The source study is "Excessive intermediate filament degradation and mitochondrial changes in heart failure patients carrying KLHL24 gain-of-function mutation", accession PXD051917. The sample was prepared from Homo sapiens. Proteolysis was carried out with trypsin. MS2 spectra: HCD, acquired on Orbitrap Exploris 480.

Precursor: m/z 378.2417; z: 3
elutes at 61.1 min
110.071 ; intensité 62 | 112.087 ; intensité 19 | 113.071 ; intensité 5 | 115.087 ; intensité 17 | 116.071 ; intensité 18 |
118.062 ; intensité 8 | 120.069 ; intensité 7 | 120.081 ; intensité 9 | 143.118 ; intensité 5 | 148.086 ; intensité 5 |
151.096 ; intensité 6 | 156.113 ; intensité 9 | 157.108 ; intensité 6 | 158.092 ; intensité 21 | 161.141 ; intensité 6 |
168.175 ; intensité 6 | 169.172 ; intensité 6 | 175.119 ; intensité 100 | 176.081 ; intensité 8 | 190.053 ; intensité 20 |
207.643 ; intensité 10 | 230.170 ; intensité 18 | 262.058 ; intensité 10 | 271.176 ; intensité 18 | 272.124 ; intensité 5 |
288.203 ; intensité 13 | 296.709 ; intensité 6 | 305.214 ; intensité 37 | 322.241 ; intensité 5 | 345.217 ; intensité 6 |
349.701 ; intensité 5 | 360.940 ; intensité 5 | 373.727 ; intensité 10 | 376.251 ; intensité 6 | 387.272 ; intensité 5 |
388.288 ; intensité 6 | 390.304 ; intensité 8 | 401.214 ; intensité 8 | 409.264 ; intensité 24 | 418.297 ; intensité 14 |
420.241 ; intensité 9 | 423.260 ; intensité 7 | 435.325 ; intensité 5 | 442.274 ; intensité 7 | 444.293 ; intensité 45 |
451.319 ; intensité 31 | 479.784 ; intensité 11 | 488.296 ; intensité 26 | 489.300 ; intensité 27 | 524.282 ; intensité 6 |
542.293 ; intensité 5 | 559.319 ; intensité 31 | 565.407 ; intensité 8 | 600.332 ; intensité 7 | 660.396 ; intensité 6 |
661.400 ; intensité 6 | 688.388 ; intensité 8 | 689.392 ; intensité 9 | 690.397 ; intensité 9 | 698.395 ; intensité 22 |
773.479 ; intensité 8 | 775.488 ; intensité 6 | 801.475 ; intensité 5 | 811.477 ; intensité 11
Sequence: [TMTpro]-LRDGVIR
Reliability: 50%
Competing matches: [TMTpro]-LRDGVLR (confidence 50%)
The I/L forms fit the peaks equally well.
Observed mass: 1131.703 Da
Fragment annotation (first sequence):
175.119 y1
288.203 y2
387.272 y3
444.293 y4
559.319 y5
418.297 b1
345.217 b3++
373.727 b4++
423.260 b5++
157.108 y1-H2O
158.092 y1-NH3
271.176 y2-NH3
542.293 y5-NH3
698.395 y6-NH3
349.701 y6-NH3++
390.304 a1
272.124 int DGV
112.087 imm(R-NH3)
305.214 whole tag